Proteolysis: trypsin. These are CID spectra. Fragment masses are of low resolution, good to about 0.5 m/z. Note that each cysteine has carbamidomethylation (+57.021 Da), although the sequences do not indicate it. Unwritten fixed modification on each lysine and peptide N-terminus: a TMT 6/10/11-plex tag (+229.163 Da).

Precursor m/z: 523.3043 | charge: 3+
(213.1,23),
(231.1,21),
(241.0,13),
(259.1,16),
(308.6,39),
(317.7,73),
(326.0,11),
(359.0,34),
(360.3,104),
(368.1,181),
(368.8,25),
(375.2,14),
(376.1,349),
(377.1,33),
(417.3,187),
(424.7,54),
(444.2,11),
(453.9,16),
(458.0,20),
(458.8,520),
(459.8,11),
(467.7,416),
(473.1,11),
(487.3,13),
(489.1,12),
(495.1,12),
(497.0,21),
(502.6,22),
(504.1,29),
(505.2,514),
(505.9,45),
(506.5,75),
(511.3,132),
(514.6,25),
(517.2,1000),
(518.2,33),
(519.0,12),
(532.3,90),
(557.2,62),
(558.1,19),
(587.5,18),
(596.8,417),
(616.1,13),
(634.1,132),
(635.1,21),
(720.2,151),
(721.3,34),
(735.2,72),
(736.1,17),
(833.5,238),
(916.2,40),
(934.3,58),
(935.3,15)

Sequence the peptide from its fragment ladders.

In neutral form, the 3+ precursor at m/z 523.3043 has a mass of 1566.891 Da.

Series: y; read from: C-terminus; start: water plus a proton (19.018):
y1 376.1: +357.1 = K(+229.16)
y2 505.2: +129.1 = E
y3 634.1: +128.9 = E
y4 735.2: +101.1 = T
From the final y ion to the whole peptide (MH+): 832.7 = an open gap

b series, read from the N-terminus, starting from a proton (1.007):
b ion 557.2: +556.2 = an open gap
b ion 720.2: +163.0 = Y
b ion 833.5: +113.3 = L/I
b ion 934.3: +100.8 = T
Beyond the last b ion, up to the whole peptide (MH+, less water): 615.6 = an open gap

So far the sequence reads [556.2 Da]YLTEEK, with masses in place of the unread parts. Leu and Ile weigh the same, so both are written L.

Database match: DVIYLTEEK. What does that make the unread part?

(tmt)-DVI weighs 556.342, for the gap of 556.2.
Total: 1566.891 Da calculated, 1566.891 Da from the precursor.

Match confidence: 0.99
Labelled peaks:
| m/z | ion |
|---|---|
| 376.1 | y_1+ |
| 505.2 | y_2+ |
| 634.1 | y_3+ |
| 317.7 | y_3++ |
| 735.2 | y_4+ |
| 368.1 | y_4++ |
| 424.7 | y_5++ |
| 557.2 | b_3+ |
| 720.2 | b_4+ |
| 360.3 | b_4++ |
| 833.5 | b_5+ |
| 417.3 | b_5++ |
| 934.3 | b_6+ |
| 467.7 | b_6++ |
| 532.3 | b_7++ |
| 596.8 | b_8++ |
| 458.8 | b_6-H2O++ |
| 517.2 | precursor-H2O+++ |
| 377.1 | y_1+ isotope |
| 558.1 | b_3+ isotope |
| 635.1 | y_3+ isotope |
| 721.3 | b_4+ isotope |
| 736.1 | y_4+ isotope |
| 935.3 | b_6+ isotope |